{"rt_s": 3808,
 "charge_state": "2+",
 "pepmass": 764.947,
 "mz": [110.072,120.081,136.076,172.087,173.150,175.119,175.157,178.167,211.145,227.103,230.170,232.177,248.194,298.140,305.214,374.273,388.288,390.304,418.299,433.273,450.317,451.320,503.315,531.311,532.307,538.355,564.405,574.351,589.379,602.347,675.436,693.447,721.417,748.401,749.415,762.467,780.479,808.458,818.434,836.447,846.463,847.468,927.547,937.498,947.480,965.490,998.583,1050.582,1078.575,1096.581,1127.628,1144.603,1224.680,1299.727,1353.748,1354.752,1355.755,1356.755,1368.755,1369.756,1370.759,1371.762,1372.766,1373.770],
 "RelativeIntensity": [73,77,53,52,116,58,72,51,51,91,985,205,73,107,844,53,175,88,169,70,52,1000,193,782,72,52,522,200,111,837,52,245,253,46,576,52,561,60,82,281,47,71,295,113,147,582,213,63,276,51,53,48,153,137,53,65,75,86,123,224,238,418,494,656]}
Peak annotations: 451.32 = y1 +K(tmtpro), 564.41 = y2 +L, 693.45 = y3 +E, 780.48 = y4 +S, 927.55 = y5 +F, 998.58 = y6 +A, 1127.63 = y7 +E, 531.31 = b2 +(tmtpro)-PE, 602.35 = b3 +A, 749.42 = b4 +F, 836.45 = b5 +S, 965.49 = b6 +E, 1078.58 = b7 +L, 675.44 = y3-H2O, 762.47 = y4-H2O, 818.43 = b5-H2O, 947.48 = b6-H2O, 374.27 = a1, 503.32 = a2, 574.35 = a3, 721.42 = a4, 808.46 = a5, 937.50 = a6, 1050.58 = a7, 120.08 = imm(F), 305.21 = tag ion
Peptide: (tmtpro)-PEAFSELK(tmtpro)
Match probability: 0.99
Other contenders: none
Molecular formula: C58[13C]14H115N11[15N]4O20; Matched intensity: 59%; Bonds covered: 7 of 7; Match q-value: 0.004; Measured neutral mass: 1527.879 Da; Cleavage: one end was not made by the enzyme

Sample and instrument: The biological material was derived from Arabidopsis thaliana. Experimental condition: material: seedlings; medium: MS solid medium. Digestion of the proteins employed trypsin. The instrument was Q Exactive HF, and the fragmentation method was HCD.